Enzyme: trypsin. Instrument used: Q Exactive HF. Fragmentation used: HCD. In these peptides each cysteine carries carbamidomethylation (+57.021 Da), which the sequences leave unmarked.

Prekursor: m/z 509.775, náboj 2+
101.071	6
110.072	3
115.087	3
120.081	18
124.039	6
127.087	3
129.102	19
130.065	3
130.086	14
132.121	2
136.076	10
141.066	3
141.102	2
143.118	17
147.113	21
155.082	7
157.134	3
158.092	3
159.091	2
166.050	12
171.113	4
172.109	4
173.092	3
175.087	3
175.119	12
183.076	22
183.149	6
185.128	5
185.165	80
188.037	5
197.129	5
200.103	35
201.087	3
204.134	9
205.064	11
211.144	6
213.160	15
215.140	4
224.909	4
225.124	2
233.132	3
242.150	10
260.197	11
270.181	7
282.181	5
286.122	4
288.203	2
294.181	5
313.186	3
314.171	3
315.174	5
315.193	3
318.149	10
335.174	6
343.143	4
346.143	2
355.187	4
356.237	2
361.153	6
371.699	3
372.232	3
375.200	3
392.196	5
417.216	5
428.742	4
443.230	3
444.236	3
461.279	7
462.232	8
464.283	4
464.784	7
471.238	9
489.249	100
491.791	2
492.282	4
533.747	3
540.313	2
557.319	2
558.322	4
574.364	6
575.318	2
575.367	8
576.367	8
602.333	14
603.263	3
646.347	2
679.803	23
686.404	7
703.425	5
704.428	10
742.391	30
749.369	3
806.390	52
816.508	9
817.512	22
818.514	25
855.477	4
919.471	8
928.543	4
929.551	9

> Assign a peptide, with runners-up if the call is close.
VLGM(ox)IPGMGK
Match confidence: very high, 99%

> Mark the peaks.
m/z 129.102: y1-H2O+
m/z 130.086: y1-NH3+
m/z 147.113: y1+
m/z 185.165: a2+
m/z 204.134: y2+
m/z 213.160: b2+
m/z 270.181: b3+
m/z 286.122: internal PGM
m/z 318.149: y3-NH3+
m/z 335.174: y3+
m/z 343.143: internal PGMG
m/z 392.196: y4+
m/z 417.216: b4+
m/z 489.249: y5+
m/z 602.333: y6+
m/z 742.391: y8-CH4SO+
m/z 749.369: y7+
m/z 806.390: y8+
m/z 855.477: y9-CH4SO+
m/z 919.471: y9+

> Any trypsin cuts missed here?
There are none.

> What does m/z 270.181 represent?
What appears at m/z 270.181 is b3+, namely the first 3 residues (VLG), charge 1+.

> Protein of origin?
Signal recognition particle subunit SRP54, chloroplastic (FFC, P37107, Arabidopsis thaliana), residues 424 to 433 (other genes whose proteins hold it: 1).

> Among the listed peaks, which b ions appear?
b2, b3 and b4.